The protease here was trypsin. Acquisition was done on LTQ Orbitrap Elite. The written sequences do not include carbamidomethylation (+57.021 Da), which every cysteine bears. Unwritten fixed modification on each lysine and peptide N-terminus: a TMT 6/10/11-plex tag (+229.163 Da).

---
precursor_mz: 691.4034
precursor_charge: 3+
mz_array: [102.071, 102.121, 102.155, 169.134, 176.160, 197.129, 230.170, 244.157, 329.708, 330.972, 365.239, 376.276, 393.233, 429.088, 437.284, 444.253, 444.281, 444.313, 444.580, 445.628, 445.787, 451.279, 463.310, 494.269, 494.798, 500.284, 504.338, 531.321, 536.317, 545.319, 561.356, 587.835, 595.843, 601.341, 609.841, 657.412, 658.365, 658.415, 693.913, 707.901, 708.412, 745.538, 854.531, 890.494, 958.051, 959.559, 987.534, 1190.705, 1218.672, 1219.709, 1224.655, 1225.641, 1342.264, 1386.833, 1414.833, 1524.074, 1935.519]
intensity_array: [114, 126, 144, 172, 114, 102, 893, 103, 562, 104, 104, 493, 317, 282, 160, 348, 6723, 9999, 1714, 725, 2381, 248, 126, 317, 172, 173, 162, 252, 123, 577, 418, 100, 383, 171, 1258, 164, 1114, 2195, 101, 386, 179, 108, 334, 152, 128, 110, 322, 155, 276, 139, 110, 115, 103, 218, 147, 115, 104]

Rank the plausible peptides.
KGQESTEPVPGQK (0.99)

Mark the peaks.
230.170 (tag ion), 244.157 (y2-NH3^2+), 329.708 (y4^2+), 376.276 (y1), 451.279 (b4^2+), 494.798 (b5^2+), 504.338 (y2), 536.317 (b6-H2O^2+), 545.319 (b6^2+), 561.356 (y3), 609.841 (b7^2+), 658.365 (b8^2+), 658.415 (y4), 707.901 (b9^2+), 854.531 (y6), 1218.672 (b7)

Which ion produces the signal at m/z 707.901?
The peak at m/z 707.901 is b9^2+: the first 9 residues (KGQESTEPV), charge 2+.

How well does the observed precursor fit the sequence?
The calculated m/z is 691.4033, so the error is +0.1 ppm.

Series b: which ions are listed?
b4, b5, b6, b7, b8 and b9.

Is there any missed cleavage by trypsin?
1, on the C-terminal side of K1.